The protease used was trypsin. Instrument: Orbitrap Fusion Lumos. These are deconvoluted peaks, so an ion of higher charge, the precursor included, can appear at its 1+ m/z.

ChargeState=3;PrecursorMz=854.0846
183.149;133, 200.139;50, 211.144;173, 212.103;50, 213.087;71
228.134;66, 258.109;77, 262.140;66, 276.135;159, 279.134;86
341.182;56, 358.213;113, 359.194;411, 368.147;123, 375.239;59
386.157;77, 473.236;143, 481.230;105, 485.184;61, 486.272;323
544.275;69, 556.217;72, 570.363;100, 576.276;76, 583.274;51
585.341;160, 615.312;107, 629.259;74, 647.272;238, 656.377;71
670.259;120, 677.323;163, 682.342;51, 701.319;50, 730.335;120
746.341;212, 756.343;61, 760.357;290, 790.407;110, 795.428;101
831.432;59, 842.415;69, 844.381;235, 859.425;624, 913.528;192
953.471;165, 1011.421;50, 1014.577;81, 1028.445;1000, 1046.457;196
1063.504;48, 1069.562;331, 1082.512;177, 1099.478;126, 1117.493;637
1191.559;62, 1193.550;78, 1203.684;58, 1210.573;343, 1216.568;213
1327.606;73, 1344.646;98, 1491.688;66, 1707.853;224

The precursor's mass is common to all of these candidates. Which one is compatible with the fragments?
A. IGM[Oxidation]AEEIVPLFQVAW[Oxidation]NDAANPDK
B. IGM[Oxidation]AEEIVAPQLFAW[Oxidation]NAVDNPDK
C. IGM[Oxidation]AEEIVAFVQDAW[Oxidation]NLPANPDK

Chosen: A (IGM[Oxidation]AEEIVPLFQVAW[Oxidation]NDAANPDK).

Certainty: 0.90
Assignments:
1028.445: y9-18
1117.493: y10
859.425: b8
359.194: y3
1069.562: b10
486.272: int PLFQ
760.357: b7
647.272: b6
844.381: y8
1216.568: y11
746.341: y13^2
1046.457: y9
211.144: int PL
585.341: int PLFQV
276.135: int FQ
473.236: y4
183.149: int PL-28
1099.478: y10-18
730.335: y7
358.213: int PLF
615.312: y6
795.428: b8-64
258.109: int DAA
629.259: b6-18
1327.606: y12-17
656.377: int PLFQVA
213.087: int PD
842.415: y15-18^2
544.275: y5
1491.688: y13
228.134: int QV
262.140: y2
831.432: a8
341.182: y3-18
583.274: b6-64
212.103: int NP
200.139: int QV-28